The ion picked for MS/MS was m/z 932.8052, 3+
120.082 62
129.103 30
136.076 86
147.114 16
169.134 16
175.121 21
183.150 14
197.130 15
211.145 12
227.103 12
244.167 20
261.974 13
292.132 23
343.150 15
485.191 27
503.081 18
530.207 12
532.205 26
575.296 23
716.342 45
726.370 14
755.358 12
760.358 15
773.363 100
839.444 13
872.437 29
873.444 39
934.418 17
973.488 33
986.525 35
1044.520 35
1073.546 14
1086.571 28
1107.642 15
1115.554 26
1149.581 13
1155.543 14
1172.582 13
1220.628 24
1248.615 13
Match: FPDDTALLLYALYQQATVGPC[+57.0215]NTPK
P(correct): 0.99
Error: +3.5 ppm | Residues whose order the peaks leave open: F1-L7, L12-Q14, P20-T23
Ion assignments: 120.082 immonium F | 129.103 y1-H2O | 136.076 immonium Y | 147.114 y1 | 244.167 y2 | 292.132 YQ internal | 716.342 y6 | 755.358 y7-H2O | 760.358 b7 | 773.363 y7 | 872.437 y8 | 873.444 b8 | 973.488 y9 | 986.525 b9 | 1044.520 y10 | 1149.581 b10 | 1155.543 y11-NH3 | 1172.582 y11 | 1220.628 b11

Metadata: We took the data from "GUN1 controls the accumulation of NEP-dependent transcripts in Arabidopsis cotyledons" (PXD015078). Sample: Arabidopsis thaliana. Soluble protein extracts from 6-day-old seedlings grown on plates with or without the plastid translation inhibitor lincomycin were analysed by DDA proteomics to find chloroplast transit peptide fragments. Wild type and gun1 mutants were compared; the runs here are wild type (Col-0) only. The proteins underwent trypsin digestion. Tandem mass spectra were obtained on Q Exactive.